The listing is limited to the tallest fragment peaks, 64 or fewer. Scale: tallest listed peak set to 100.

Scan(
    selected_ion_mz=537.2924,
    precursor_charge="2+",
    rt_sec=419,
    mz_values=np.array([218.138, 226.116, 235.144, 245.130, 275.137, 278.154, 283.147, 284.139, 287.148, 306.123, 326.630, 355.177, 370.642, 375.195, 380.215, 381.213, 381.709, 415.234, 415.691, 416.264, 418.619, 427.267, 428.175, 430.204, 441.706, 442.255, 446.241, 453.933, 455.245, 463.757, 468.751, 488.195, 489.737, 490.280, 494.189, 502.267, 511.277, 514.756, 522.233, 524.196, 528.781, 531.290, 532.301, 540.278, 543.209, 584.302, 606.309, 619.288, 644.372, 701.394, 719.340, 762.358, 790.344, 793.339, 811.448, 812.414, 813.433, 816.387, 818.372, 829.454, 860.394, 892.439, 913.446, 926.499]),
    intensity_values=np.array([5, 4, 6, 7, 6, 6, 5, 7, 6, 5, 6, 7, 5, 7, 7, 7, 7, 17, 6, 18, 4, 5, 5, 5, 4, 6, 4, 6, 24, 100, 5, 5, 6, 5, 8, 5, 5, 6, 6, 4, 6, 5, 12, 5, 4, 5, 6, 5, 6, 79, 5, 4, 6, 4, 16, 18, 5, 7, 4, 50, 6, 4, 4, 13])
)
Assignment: FPQGIDGLAR
Posterior probability: 99%
Other candidates: none in contention
Calculated monoisotopic mass: 1072.5665 Da
Matched intensity: 58%
Bond coverage: 6 of 9
From protein: Alpha-galactosidase (CHGG_05660, Q2H6Q5)
Species: Chaetomium globosum
Measured neutral mass: 1072.570 Da
Fragment ions: b2 245.13 | b3-H2O 355.18 | y8(2+) 415.23 | y4 416.26 | b4 430.20 | y9-NH3(2+) 455.25 | y9(2+) 463.76 | precursor-NH3(2+) 528.78 | y5 531.29 | y6 644.37 | y7 701.39 | y8-H2O 811.45 | y8-NH3 812.41 | y8 829.45 | y9 926.50

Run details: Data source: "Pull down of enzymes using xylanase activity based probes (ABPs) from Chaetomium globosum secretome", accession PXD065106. organism=Chaetomium globosum. Sample conditions: material: secretome; medium: Mandels medium with 10 g/L arabinoxylan; extract: streptavidin bead pull-down, tryptic digest. Cleavage enzyme: trypsin. Instrument = timsTOF HT.